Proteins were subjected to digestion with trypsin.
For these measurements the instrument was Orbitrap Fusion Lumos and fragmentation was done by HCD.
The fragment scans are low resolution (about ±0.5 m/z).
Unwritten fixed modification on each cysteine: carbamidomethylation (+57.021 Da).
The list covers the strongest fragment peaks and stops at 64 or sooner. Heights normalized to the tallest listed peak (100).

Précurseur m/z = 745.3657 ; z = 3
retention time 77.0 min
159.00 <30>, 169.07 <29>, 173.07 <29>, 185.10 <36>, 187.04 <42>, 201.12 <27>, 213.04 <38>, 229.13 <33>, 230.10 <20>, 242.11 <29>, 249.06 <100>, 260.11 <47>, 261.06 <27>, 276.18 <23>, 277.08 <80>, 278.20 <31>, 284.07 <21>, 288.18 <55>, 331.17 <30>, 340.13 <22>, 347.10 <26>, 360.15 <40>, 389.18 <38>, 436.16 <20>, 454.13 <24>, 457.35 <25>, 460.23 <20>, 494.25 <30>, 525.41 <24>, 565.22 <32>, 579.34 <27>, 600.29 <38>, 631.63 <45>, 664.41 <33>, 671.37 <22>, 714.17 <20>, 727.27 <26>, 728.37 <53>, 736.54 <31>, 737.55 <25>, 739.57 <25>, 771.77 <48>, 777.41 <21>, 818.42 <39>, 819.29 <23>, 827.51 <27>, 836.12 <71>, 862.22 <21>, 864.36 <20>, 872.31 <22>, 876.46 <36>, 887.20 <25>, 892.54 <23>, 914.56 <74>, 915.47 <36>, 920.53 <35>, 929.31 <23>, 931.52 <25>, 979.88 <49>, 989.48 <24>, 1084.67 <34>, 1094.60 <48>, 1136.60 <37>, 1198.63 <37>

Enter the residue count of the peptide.
Number of residues: 19.

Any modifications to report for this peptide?
Negative.

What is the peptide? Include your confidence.
FETWEDDLNGIHIVAFAEK
Match probability: 99%
Could also be: none

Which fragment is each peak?
m/z 249.06: a2+
m/z 277.08: b2+
m/z 914.56: y8+
m/z 836.12: y15++
m/z 979.88: b17++ or y17++
m/z 771.77: y14++
m/z 360.15: b3-H2O+
m/z 600.29: y11++
m/z 1198.63: y11+
m/z 915.47: y8+ isotope
m/z 1084.67: y10+
m/z 664.41: y6+
m/z 565.22: y5+
m/z 494.25: y4+
m/z 159.00: W immonium
m/z 347.10: y3+
m/z 739.57: precursor-H2O+++
m/z 276.18: y2+
m/z 929.31: y16++
m/z 777.41: y7+
m/z 714.17: y13++

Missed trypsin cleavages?
None present.

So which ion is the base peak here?
m/z 249.06 represents a2+, namely the first 2 residues (FE), charge 1+, minus CO.